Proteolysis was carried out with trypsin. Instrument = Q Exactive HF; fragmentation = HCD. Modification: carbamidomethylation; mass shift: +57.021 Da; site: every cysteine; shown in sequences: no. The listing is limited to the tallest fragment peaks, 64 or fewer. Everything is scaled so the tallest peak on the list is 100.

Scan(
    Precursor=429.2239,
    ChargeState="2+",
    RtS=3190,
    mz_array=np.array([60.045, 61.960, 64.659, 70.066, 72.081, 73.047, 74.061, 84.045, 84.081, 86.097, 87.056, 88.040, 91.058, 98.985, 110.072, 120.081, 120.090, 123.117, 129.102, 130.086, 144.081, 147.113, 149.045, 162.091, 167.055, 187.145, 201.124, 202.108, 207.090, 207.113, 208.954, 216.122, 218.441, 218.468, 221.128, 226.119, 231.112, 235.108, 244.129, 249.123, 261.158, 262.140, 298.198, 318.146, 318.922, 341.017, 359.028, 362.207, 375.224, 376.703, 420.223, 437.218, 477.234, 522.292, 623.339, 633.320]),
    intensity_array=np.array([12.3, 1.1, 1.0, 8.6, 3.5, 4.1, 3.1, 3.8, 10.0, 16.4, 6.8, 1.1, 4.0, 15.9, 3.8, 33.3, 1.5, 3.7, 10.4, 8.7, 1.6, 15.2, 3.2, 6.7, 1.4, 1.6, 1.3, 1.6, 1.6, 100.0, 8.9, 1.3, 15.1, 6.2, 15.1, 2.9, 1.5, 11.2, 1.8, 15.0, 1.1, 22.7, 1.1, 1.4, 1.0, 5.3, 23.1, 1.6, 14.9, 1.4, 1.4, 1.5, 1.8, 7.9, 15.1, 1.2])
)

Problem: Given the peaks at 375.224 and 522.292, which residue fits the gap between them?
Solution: The gap equals 147.068 and corresponds to phenylalanine (F), which has a residue mass of 147.068.

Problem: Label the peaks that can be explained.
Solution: 60.05 -> a_1, 74.06 -> T immonium, 84.08 -> K-NH3 immonium, 86.10 -> L/I immonium, 88.04 -> D immonium, 120.08 -> F immonium, 129.10 -> y_1-H2O, 130.09 -> y_1-NH3, 147.11 -> y_1, 207.11 -> a_2, 221.13 -> internal FT-CO, 231.11 -> internal FT-H2O, 235.11 -> b_2, 244.13 -> y_2-H2O, 249.12 -> internal FT, 261.16 -> internal FL, 262.14 -> y_2, 318.15 -> b_3-H2O, 362.21 -> internal TFL, 375.22 -> y_3, 376.70 -> y_6-H2O(2+), 420.22 -> prec-H2O(2+), 477.23 -> internal TFLD, 522.29 -> y_4, 623.34 -> y_5

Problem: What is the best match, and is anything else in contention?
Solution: SFTFLDK (prob. 99%)

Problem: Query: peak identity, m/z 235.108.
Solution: For m/z 235.108, the assignment is b_2: the first 2 residues (SF), charge 1+.

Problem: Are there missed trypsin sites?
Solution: None.

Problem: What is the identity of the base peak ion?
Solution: At m/z 207.113: a_2, corresponding to the first 2 residues (SF), charge 1+, minus CO.

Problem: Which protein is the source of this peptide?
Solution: Large ribosomal subunit protein eL24 (RpL24, Q9VJY6), residues 28 to 34.